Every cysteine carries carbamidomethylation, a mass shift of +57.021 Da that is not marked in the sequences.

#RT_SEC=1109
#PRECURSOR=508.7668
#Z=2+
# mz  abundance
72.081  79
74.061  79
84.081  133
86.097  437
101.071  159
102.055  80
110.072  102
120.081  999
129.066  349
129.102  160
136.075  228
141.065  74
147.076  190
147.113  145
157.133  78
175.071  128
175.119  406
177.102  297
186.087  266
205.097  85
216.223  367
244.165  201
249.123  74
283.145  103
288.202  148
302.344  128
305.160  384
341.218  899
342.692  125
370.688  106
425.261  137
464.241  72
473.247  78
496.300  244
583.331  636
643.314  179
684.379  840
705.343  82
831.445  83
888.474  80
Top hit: AGGFTSAHLR, 99%
Modified residues: none
Calculated monoisotopic mass: 1015.5199 Da
Explained intensity: 60%
Backbone bonds with an ion: 9 of 9
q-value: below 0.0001
Protein match: Pyruvate dehydrogenase (Ferredoxin/flavodoxin-dependent) (QR46_1014, A0A132NY12)
Species: Giardia duodenalis
Annotated peaks: immonium F at 120.08, y6 at 684.38, y5 at 583.33, immonium L/I at 86.10, y1 at 175.12, b2 at 129.07, int GF-CO at 177.10, b3 at 186.09, y4 at 496.30, a2 at 101.07, y2 at 288.20, y3 at 425.26, y6^2+ at 342.69, immonium H at 110.07, int GF at 205.10, y7 at 831.45, y8 at 888.47, immonium T at 74.06, y9^2+ at 473.25, int FT at 249.12, y9-H2O^2+ at 464.24

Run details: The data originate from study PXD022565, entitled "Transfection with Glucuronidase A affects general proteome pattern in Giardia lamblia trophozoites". Organism(s): Giardia duodenalis assemblage B. The sample: strain: WBC6; material: trophozoites; genotype: wild type (untransfected); medium: modified TYI-S-33. The proteins underwent trypsin digestion. Run on Q Exactive HF, fragmented with HCD.